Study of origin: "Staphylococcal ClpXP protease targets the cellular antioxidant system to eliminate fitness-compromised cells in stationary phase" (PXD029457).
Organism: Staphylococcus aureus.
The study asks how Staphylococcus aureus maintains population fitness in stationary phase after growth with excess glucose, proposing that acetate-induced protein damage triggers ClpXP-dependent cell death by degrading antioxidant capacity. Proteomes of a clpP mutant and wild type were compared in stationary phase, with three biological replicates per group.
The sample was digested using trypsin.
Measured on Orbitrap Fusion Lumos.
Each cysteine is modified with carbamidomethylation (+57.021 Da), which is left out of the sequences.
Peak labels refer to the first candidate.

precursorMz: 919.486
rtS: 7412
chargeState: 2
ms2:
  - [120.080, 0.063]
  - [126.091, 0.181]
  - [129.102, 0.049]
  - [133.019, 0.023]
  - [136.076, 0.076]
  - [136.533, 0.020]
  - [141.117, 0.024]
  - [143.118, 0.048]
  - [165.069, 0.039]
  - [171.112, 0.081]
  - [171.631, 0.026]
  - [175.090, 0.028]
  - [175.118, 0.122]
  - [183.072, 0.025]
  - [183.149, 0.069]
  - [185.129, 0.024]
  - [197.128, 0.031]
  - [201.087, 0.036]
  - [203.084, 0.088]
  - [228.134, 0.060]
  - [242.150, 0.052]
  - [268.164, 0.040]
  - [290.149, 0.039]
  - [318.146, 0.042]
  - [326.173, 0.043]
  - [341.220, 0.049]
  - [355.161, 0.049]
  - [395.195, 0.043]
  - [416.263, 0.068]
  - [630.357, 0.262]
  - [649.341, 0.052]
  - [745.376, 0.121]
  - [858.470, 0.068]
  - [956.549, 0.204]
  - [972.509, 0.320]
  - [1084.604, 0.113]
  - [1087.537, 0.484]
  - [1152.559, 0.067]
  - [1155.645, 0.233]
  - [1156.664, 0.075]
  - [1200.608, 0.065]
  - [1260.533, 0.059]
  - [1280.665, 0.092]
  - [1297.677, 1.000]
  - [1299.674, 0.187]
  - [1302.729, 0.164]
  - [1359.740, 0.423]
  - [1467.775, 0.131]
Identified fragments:
- y(1) +R, 175.118
- y(4) +AGI, 416.263
- y(9), 956.549
- y(10) +Q, 1084.604
- y(11) +A, 1155.645
- y(12) +F, 1302.729
- y(13) +G, 1359.740
- b(2) +MA, 203.084
- a(2), 175.090
- internal-AGI, 242.150
- immonium F, 120.080
- immonium Y, 136.076
Proposed peptides:
1) MALYGFAQGLIQEAGIR (prob. 0.99)
PTMs: none; Molecular formula: C83H132N22O23S; Calculated monoisotopic mass: 1836.9556 Da; Bonds covered: 8 of 16; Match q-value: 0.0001; Residues the ladder does not order: M1-A2, L3-Y4, G9-E13, A14-I16